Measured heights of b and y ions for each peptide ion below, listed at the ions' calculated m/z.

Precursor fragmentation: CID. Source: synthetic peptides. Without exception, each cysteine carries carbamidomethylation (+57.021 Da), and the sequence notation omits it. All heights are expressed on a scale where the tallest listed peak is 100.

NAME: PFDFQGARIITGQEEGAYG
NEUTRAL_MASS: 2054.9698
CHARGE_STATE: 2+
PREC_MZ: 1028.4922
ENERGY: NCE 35
mass         I            label
909.444      100          b17++
1145.610     94           b10
990.976      91           b18++
911.374      43           y9
845.415      42           b15++
1246.658     35           b11
1431.738     30           b13
919.442      28           b8
873.926      25           b16++
1421.702     15           y14
810.326      14           y8
780.894      13           b14++
1560.781     13           b14
1303.679     12           b12
360.155      10           b3
635.282      10           b5
979.966      10           y18++
1293.643     10           y12
625.246      7            y6
716.373      7            b13++
1032.526     7            b9
1364.680     5            y13
496.204      4            y5
753.305      4            y7
1137.542     4            y11
1689.823     4            b15
1696.829     4            y16
507.224      3            b4
573.309      3            b10++
692.304      3            b6
763.341      3            b7
848.918      3            y16++
906.432      3            y17++
1549.760     3            y15
623.833      2            b11++
682.844      2            y13++
711.355      2            y14++
1811.856     2            y17
775.384      1            y15++
//

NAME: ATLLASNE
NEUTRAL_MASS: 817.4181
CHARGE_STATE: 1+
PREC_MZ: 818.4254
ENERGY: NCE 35
mass         I            label
470.297      100          b5
671.372      70           b7
557.329      57           b6
533.257      49           y5
646.341      47           y6
420.173      40           y4
399.260      26           b4
349.135      9            y3
747.388      6            y7
262.103      5            y2
286.176      5            b3
//

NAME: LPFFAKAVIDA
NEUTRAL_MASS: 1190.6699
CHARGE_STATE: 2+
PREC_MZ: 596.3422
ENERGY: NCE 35
mass         I            label
539.800      100          y10++
551.818      85           b10++
874.519      31           b8
987.603      31           b9
981.540      28           y9
834.472      23           y8
687.404      22           y7
494.305      13           b9++
205.082      9            y2
491.274      9            y9++
576.318      9            b5
505.281      7            b4
616.366      7            y6
211.144      6            b2
318.166      6            y3
358.213      6            b3
488.271      5            y5
704.413      5            b6
775.450      5            b7
1078.593     4            y10
437.763      3            b8++
417.234      2            y4
1102.630     1            b10
//

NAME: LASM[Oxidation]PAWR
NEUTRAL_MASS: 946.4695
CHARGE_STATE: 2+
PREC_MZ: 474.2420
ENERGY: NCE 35
mass         I            label
382.181      100          y6++
529.288      100          y4
763.356      81           y6
361.198      33           y2
419.196      30           b4
417.700      17           y7++
587.286      17           b6
185.128      15           b2
175.119      13           y1
676.324      13           y5
516.249      11           b5
272.160      9            b3
834.393      9            y7
432.235      7            y3
773.365      7            b7
338.665      4            y5++
//

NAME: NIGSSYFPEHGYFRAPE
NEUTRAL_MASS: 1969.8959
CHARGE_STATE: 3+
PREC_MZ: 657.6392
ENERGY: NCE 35
mass         I            label
872.392      100          y15++
843.881      16           y14++
863.902      16           b15++
800.365      14           y13++
756.849      13           y12++
601.783      11           y10++
228.134      6            b2
675.317      6            y11++
912.429      3            b16++
595.267      2            b11++
622.283      2            b6
828.384      2            b14++
//

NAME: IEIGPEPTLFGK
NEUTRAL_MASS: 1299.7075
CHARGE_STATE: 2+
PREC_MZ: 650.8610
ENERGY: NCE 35
mass         I            label
529.798      100          y10++
945.504      58           y9
1058.588     42           y10
888.483      40           y8
243.134      22           b2
444.745      17           y8++
662.387      12           y6
413.239      9            b4
356.218      7            b3
639.335      6            b6
1097.588     6            b10
594.319      5            y11++
351.203      4            y3
473.256      4            y9++
950.519      4            b9
204.134      2            y2
464.287      2            y4
791.430      1            y7
837.435      1            b8
//

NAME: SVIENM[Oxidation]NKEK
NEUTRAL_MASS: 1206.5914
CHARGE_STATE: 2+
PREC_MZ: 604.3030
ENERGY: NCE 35
mass         I            label
511.253      100          y8++
908.414      27           y7
779.372      22           y6
932.451      17           b8
1021.498     17           y8
276.155      12           y2
1061.493     12           b9
454.711      7            y7++
187.108      5            b2
300.192      5            b3
390.189      5            y6++
429.234      5            b4
466.729      5            b8++
518.293      5            y4
531.250      5            b9++
560.787      5            y9++
665.329      5            y5
404.250      2            y3
//

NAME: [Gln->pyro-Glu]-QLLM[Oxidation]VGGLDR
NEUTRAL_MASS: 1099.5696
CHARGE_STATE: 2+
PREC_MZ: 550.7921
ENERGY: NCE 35
mass         I            label
517.273      100          y5
485.243      82           b4
616.341      66           y6
584.311      46           b5
438.734      35           y8++
460.251      17           y4
290.146      16           y2
641.333      15           b6
382.192      14           y7++
763.377      14           y7
811.438      13           b8
338.207      10           b3
698.354      10           b7
403.230      7            y3
175.119      4            y1
926.465      3            b9
495.276      1            y9++
//

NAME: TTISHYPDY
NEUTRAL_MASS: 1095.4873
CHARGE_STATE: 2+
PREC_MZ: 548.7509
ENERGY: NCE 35
mass         I            label
894.399      100          y7
915.421      65           b8
781.315      56           y6
540.278      54           b5
458.214      41           b8++
703.341      39           b6
447.703      38           y7++
394.161      35           y3
203.103      25           b2
182.081      23           y1
557.224      15           y4
694.283      11           y5
800.394      10           b7
297.108      9            y2
498.227      8            y8++
400.701      6            b7++
316.187      5            b3
403.219      4            b4
995.447      3            y8
391.161      2            y6++
270.642      1            b5++
//

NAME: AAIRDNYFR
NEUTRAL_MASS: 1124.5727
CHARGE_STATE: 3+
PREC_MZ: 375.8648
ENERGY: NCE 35
mass         I            label
492.257      100          y7++
527.294      11           b5
322.187      6            y2
143.081      5            b2
435.714      5            y6++
485.251      3            y3
175.119      2            y1
402.704      2            b7++
//

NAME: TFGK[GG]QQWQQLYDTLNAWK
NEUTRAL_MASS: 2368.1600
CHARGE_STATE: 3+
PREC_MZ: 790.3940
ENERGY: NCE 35
mass         I            label
1010.494     100          y8
847.431      60           y7
680.344      54           b10++
1061.029     45           y16++
1123.578     28           y9
732.404      21           y6
518.272      18           y4
676.341      18           b5
990.479      16           b7
623.802      15           b9++
1251.637     15           y10
631.356      14           y5
804.400      14           b6
869.913      13           b13++
548.283      12           b4
690.351      12           y11++
761.875      11           b11++
1118.538     10           b8
333.192      9            y2
819.389      9            b12++
926.455      9            b14++
559.773      8            b8++
983.476      8            b15++
1018.995     8            b16++
1112.035     8            b17++
404.229      7            y3
626.322      6            y10++
911.450      6            y14++
249.123      5            b2
1032.519     5            y15++
495.743      4            b7++
316.182      3            y5++
505.751      3            y8++
562.293      3            y9++
1379.695     3            y11
306.145      2            b3
1134.563     2            y17++
1246.596     2            b9
1359.680     1            b10
//

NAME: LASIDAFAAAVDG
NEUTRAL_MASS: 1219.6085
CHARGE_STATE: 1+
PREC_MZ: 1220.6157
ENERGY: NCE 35
mass         I            label
1030.557     100          b11
1145.584     79           b12
931.488      50           b10
860.451      13           b9
789.414      8            b8
718.377      4            b7
650.314      3            y7
949.463      3            y10
432.209      2            y5
500.271      2            b5
503.246      2            y6
571.309      2            b6
836.378      2            y9
1036.495     2            y11
//